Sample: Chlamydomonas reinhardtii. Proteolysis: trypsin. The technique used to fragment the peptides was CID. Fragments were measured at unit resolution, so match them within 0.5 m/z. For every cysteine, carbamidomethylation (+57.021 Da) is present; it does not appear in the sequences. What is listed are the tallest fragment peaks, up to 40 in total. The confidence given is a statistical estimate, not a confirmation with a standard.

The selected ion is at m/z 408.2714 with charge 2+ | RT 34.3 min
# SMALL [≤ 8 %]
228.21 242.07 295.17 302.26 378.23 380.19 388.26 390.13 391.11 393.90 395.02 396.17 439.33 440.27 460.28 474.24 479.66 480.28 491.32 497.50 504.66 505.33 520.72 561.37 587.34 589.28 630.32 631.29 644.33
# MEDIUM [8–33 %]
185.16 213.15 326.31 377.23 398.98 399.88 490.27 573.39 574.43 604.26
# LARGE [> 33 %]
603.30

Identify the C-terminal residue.
R, arginine.

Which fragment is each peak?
{"a2": 185.16, "b2": 213.15, "b3": 326.31, "y3": 377.23, "y3+i": 378.23, "b4": 439.33, "b4+i": 440.27, "y4": 490.27, "y4+i": 491.32, "y5": 603.30, "y5+i": 604.26}

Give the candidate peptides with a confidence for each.
LVLLTTR
ID confidence: 95%

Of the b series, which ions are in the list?
b2, b3 and b4.

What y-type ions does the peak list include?
y3, y4 and y5.

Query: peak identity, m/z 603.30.
m/z 603.30 corresponds to y5, i.e. the last 5 residues (LLTTR), charge 1+.